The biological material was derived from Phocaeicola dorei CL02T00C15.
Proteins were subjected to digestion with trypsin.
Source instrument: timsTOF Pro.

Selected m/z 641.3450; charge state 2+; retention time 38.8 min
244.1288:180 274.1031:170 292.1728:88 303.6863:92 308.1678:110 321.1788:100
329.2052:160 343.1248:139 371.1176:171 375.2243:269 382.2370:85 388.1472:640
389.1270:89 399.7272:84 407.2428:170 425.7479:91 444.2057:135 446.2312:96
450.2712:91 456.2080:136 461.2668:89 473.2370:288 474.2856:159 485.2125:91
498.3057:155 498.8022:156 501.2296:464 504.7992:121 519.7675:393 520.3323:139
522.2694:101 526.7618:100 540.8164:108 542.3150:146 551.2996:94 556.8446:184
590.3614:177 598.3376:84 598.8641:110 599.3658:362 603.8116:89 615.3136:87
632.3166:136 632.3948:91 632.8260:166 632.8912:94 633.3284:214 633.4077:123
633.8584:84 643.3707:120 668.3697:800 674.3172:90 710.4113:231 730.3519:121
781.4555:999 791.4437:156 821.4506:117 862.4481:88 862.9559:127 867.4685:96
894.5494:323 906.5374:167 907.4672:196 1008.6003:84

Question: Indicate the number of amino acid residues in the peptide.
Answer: 12 residues long.

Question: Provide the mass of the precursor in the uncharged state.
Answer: First m/z − 1.00728, then × 2: 1280.675 Da.

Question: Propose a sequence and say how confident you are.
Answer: SDANIIGHVLDK (confidence 0.99)

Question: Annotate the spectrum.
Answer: y2-H2O (244.1288), b3 (274.1031), b4-NH3 (371.1176), y3 (375.2243), b4 (388.1472), int(IGHV) (407.2428), a5 (473.2370), y4 (474.2856), b5 (501.2296), y9++ (504.7992), parent-NH3++ (632.8260), parent-NH3++ M+1 (633.3284), y6 (668.3697), y7 (781.4555), y8 (894.5494), b9 (907.4672), y9 (1008.6003)

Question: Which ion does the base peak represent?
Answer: m/z 781.4555: y7, the last 7 residues (IGHVLDK), charge 1+.

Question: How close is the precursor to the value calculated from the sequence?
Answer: The expected m/z is 641.3435, making the error +2.3 ppm.

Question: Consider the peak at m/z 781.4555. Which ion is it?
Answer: The peak at m/z 781.4555 is y7: the last 7 residues (IGHVLDK), charge 1+.

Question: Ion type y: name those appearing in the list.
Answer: y3, y4, y6, y7, y8 and y9.